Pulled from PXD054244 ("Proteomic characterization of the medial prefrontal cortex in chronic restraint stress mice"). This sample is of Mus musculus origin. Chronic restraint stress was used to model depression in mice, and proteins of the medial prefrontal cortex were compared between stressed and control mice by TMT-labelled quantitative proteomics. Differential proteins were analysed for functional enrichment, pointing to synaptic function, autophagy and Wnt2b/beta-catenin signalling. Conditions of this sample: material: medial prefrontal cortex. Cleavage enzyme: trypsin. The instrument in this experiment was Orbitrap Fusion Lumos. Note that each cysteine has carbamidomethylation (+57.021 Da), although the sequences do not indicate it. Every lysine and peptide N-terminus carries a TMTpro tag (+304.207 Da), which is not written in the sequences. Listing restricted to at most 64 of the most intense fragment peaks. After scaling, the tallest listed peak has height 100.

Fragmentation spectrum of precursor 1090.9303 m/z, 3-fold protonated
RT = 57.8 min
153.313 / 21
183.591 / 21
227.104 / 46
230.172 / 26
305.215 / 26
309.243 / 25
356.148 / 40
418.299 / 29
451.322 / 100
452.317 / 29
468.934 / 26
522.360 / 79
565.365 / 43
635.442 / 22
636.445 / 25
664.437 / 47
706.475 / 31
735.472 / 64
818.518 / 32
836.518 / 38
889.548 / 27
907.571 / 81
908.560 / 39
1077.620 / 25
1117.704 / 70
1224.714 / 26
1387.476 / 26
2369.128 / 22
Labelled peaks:
451.322,y1+ +K
522.360,y2+ +A
635.442,y3+ +L
706.475,y4+ +A
1077.620,y7+ +NQE
1224.714,y8+ +F
418.299,b1+ +L
565.365,b2+ +F
664.437,b3+ +V
735.472,b4+ +A
836.518,b5+ +T
907.571,b6+ +A
1117.704,b8+ +PL
818.518,b5-H2O+
889.548,b6-H2O+
636.445,a3+
227.104,internal PE
356.148,internal PEE
305.215,intact tag
Best candidate: LFVATAPLPEETEACLFNQEALAK (prob. 0.99)
Theoretical neutral mass: 3269.7503 Da; Precursor error: +5.7 ppm; Matched intensity: 78%; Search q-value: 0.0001; Measured neutral mass: 3269.769 Da; Order taken from the database: P7-L8, P9-L16, N18-E20